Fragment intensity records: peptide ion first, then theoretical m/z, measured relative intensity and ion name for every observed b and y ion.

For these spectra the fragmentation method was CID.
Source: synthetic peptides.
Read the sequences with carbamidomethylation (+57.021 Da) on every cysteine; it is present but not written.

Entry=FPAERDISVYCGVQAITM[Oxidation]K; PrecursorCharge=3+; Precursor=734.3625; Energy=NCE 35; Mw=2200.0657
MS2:
245.128(4) "b2",
290.162(2) "y5^2+",
294.148(5) "y2",
301.158(2) "b5^2+",
316.166(2) "b3",
354.191(2) "y6^2+",
358.672(1) "b6^2+",
395.196(35) "y3",
403.726(5) "y7^2+",
415.214(2) "b7^2+",
432.236(4) "y8^2+",
445.208(6) "b4",
458.730(5) "b8^2+",
508.264(28) "b9^2+",
508.280(28) "y4",
512.252(15) "y9^2+",
579.317(29) "y5",
589.796(15) "b10^2+",
593.783(15) "y10^2+",
601.309(11) "b5",
643.318(11) "y11^2+",
669.811(25) "b11^2+",
698.322(27) "b12^2+",
707.376(69) "y6",
716.336(100) "b6",
743.376(2) "y13^2+",
747.856(14) "b13^2+",
806.444(16) "y7",
811.885(27) "b14^2+",
829.420(15) "b7",
863.466(39) "y8",
878.940(8) "y15^2+",
903.946(39) "b16^2+",
916.452(7) "b8",
943.461(8) "y16^2+",
978.979(21) "y17^2+",
1015.521(27) "b9",
1023.496(25) "y9",
1027.987(11) "b18^2+",
1178.584(9) "b10",
1186.559(12) "y10",
1338.615(3) "b11",
1372.660(1) "y12",
1395.636(1) "b12",
1494.705(1) "b13",
1693.800(1) "b15"

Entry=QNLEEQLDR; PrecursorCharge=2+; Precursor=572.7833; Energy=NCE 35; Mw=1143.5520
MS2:
175.119(16) "y1",
243.109(19) "b2",
266.148(1) "y4^2+",
290.146(52) "y2",
356.193(13) "b3",
395.190(1) "y6^2+",
403.230(57) "y3",
451.733(25) "y7^2+",
485.235(11) "b4",
508.754(3) "y8^2+",
531.289(74) "y4",
614.278(5) "b5",
660.331(100) "y5",
742.337(4) "b6",
789.374(75) "y6",
855.421(4) "b7",
902.458(30) "y7",
970.448(6) "b8",
1016.501(3) "y8"

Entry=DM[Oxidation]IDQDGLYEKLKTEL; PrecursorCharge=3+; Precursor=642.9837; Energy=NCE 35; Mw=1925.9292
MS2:
261.145(1) "y2",
263.070(12) "b2",
302.189(1) "y5^2+",
362.192(1) "y3",
366.237(1) "y6^2+",
376.154(4) "b3",
430.758(1) "y7^2+",
490.287(1) "y4",
491.181(2) "b4",
512.290(5) "y8^2+",
568.832(2) "y9^2+",
597.342(8) "y10^2+",
603.371(2) "y5",
619.239(2) "b5",
654.856(5) "y11^2+",
662.790(1) "b11^2+",
718.885(12) "y12^2+",
719.332(12) "b12^2+",
731.466(1) "y6",
734.266(1) "b6",
776.399(70) "y13^2+",
783.379(1) "b13^2+",
791.288(1) "b7",
832.941(100) "y14^2+",
833.903(25) "b14^2+",
860.509(1) "y7",
898.425(2) "b15^2+",
904.372(1) "b8",
906.458(1) "y15^2+",
1023.572(1) "y8",
1067.435(1) "b9",
1136.656(1) "y9",
1193.678(1) "y10",
1196.478(1) "b10",
1308.705(1) "y11",
1324.573(1) "b11",
1437.657(1) "b12"

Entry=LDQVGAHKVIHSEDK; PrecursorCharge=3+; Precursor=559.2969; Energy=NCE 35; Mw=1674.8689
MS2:
196.095(1) "y3^2+",
229.118(11) "b2",
239.611(4) "y4^2+",
262.140(18) "y2",
308.140(2) "y5^2+",
357.177(20) "b3",
361.185(4) "b7^2+",
391.182(4) "y3",
414.217(3) "y7^2+",
425.233(6) "b8^2+",
456.245(10) "b4",
474.767(18) "b9^2+",
478.214(21) "y4",
478.264(21) "y8^2+",
513.267(7) "b5",
531.309(23) "b10^2+",
582.312(10) "y10^2+",
584.304(4) "b6",
599.838(15) "b11^2+",
610.823(100) "y11^2+",
615.273(19) "y5",
643.354(8) "b12^2+",
660.357(53) "y12^2+",
707.875(33) "b13^2+",
721.363(37) "b7",
724.386(58) "y13^2+",
728.357(20) "y6",
765.389(44) "b14^2+",
781.900(72) "y14^2+",
827.426(10) "y7",
849.458(3) "b8",
948.526(2) "b9",
955.521(2) "y8",
1061.610(2) "b10",
1092.580(1) "y9",
1220.638(1) "y11"

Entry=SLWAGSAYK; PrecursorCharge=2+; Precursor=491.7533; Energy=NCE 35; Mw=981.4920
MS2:
147.113(1) "y1",
201.123(24) "b2",
263.137(4) "y5^2+",
310.176(6) "y2",
381.213(1) "y3",
387.203(14) "b3",
391.695(57) "y7^2+",
448.237(1) "y8^2+",
458.240(18) "b4",
468.245(2) "y4",
515.261(1) "b5",
525.267(26) "y5",
596.304(28) "y6",
602.293(1) "b6",
673.330(1) "b7",
782.383(100) "y7",
836.394(3) "b8"

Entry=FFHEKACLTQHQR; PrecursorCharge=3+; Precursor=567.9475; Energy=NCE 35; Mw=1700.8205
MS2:
175.119(3) "y1",
216.605(1) "b3^2+",
220.622(2) "y3^2+",
281.126(1) "b4^2+",
295.144(5) "b2",
303.178(8) "y2",
335.175(3) "y5^2+",
345.174(1) "b5^2+",
380.692(1) "b6^2+",
391.717(3) "y6^2+",
432.203(12) "b3",
440.236(19) "y3",
460.708(4) "b7^2+",
471.732(7) "y7^2+",
507.251(11) "y8^2+",
517.250(9) "b8^2+",
561.246(6) "b4",
567.774(1) "b9^2+",
571.298(3) "y9^2+",
631.803(4) "b10^2+",
635.820(39) "y10^2+",
669.343(18) "y5",
689.341(3) "b5",
700.332(7) "b11^2+",
704.349(100) "y11^2+",
760.378(2) "b6",
764.362(5) "b12^2+",
777.883(4) "y12^2+",
782.427(6) "y6",
920.408(1) "b7",
942.457(3) "y7",
1013.495(3) "y8",
1033.492(2) "b8",
1134.540(1) "b9",
1141.589(2) "y9",
1262.599(1) "b10",
1270.632(1) "y10"

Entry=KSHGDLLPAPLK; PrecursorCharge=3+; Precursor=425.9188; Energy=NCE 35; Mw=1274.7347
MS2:
147.113(1) "y1",
177.100(1) "b3^2+",
179.128(1) "y3^2+",
205.611(1) "b4^2+",
214.647(1) "y4^2+",
216.134(1) "b2",
260.197(1) "y2",
263.124(26) "b5^2+",
263.173(26) "y5^2+",
319.666(4) "b6^2+",
319.715(4) "y6^2+",
357.250(3) "y3",
376.208(100) "b7^2+",
376.257(100) "y7^2+",
410.215(1) "b4",
428.287(1) "y4",
460.253(1) "b9^2+",
462.282(1) "y9^2+",
508.780(1) "b10^2+",
525.242(57) "b5",
525.340(57) "y5",
530.811(1) "y10^2+",
565.322(1) "b11^2+",
574.327(2) "y11^2+",
638.326(4) "b6",
638.424(4) "y6",
751.410(9) "b7",
751.508(9) "y7",
866.535(1) "y8",
919.500(1) "b9",
923.556(1) "y9"

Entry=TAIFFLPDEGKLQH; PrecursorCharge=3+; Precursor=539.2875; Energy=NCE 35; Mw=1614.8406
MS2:
156.077(1) "y1",
173.092(9) "b2",
199.113(1) "y3^2+",
263.161(1) "y4^2+",
284.135(1) "y2",
286.176(14) "b3",
291.672(1) "y5^2+",
356.193(2) "y6^2+",
397.219(1) "y3",
413.706(1) "y7^2+",
433.245(8) "b4",
518.775(9) "y9^2+",
525.314(1) "y4",
580.313(3) "b5",
582.336(1) "y5",
610.322(1) "b11^2+",
693.397(3) "b6",
711.378(1) "y6",
722.385(100) "y12^2+",
730.893(1) "b13^2+",
757.904(4) "y13^2+",
790.450(1) "b7",
826.405(1) "y7",
905.477(1) "b8",
923.458(5) "y8",
1034.519(1) "b9",
1036.542(1) "y9",
1091.541(1) "b10",
1183.611(1) "y10",
1219.636(1) "b11",
1332.720(1) "b12"

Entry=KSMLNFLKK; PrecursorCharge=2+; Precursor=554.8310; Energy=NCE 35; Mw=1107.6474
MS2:
216.134(3) "b2",
268.184(1) "y4^2+",
275.208(9) "y2",
287.655(1) "b5^2+",
325.205(1) "y5^2+",
347.175(2) "b3",
361.189(1) "b6^2+",
381.747(1) "y6^2+",
388.292(5) "y3",
417.731(1) "b7^2+",
447.267(5) "y7^2+",
460.259(6) "b4",
481.778(8) "b8^2+",
490.784(42) "y8^2+",
535.360(8) "y4",
574.302(4) "b5",
649.403(18) "y5",
721.370(8) "b6",
762.487(18) "y6",
834.454(40) "b7",
893.528(29) "y7",
962.549(68) "b8",
980.560(100) "y8"

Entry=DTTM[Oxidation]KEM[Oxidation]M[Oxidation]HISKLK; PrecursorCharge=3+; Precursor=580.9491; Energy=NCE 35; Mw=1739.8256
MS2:
217.082(6) "b2",
238.166(2) "y4^2+",
260.197(5) "y2",
297.134(2) "b5^2+",
318.130(2) "b3",
361.655(2) "b6^2+",
363.237(6) "y6^2+",
388.292(3) "y3",
435.173(6) "b7^2+",
436.755(5) "y7^2+",
465.165(7) "b4",
475.324(47) "y4",
510.272(16) "y8^2+",
574.794(28) "y9^2+",
588.408(17) "y5",
593.260(7) "b5",
633.762(27) "b10^2+",
638.841(32) "y10^2+",
677.278(13) "b11^2+",
712.359(40) "y11^2+",
722.303(23) "b6",
725.467(38) "y6",
741.325(42) "b12^2+",
797.867(100) "b13^2+",
813.407(2) "y13^2+",
869.338(3) "b7",
872.502(1) "y7",
1016.373(2) "b8",
1019.538(1) "y8",
1148.580(1) "y9",
1153.432(2) "b9",
1266.516(1) "b10",
1276.675(1) "y10"

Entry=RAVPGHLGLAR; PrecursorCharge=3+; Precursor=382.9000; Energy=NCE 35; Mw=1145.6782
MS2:
123.582(1) "y2^2+",
164.111(1) "b3^2+",
175.119(3) "y1",
180.124(1) "y3^2+",
212.637(1) "b4^2+",
228.146(1) "b2",
241.148(1) "b5^2+",
246.156(2) "y2",
265.176(2) "y5^2+",
309.677(100) "b6^2+",
327.214(4) "b3",
333.706(10) "y6^2+",
359.240(5) "y3",
362.217(1) "y7^2+",
366.219(22) "b7^2+",
394.730(7) "b8^2+",
410.743(4) "y8^2+",
416.262(75) "y4",
424.267(1) "b4",
451.272(4) "b9^2+",
460.277(1) "y9^2+",
481.288(57) "b5",
486.791(2) "b10^2+",
495.796(2) "y10^2+",
529.346(45) "y5",
618.347(13) "b6",
666.405(1) "y6",
723.426(1) "y7",
731.431(1) "b7",
788.453(1) "b8",
820.479(1) "y8",
919.547(1) "y9",
990.584(1) "y10"

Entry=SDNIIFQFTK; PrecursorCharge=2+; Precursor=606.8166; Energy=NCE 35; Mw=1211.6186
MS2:
203.066(2) "b2",
248.160(3) "y2",
317.109(13) "b3",
392.224(1) "y6^2+",
395.229(14) "y3",
430.193(39) "b4",
505.787(10) "y8^2+",
523.287(17) "y4",
543.277(30) "b5",
563.301(1) "y9^2+",
670.356(65) "y5",
690.346(9) "b6",
783.440(100) "y6",
818.404(7) "b7",
896.524(8) "y7",
965.473(5) "b8",
1010.567(7) "y8",
1066.520(7) "b9",
1125.594(1) "y9"

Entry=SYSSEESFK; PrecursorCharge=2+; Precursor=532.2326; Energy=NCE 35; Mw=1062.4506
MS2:
251.103(24) "b2",
294.181(1) "y2",
320.153(1) "y5^2+",
338.135(4) "b3",
381.213(2) "y3",
407.185(3) "y7^2+",
425.167(1) "b4",
488.717(1) "y8^2+",
510.256(3) "y4",
554.209(1) "b5",
639.298(4) "y5",
683.252(1) "b6",
726.330(13) "y6",
770.284(1) "b7",
813.362(100) "y7",
917.352(1) "b8",
976.426(1) "y8"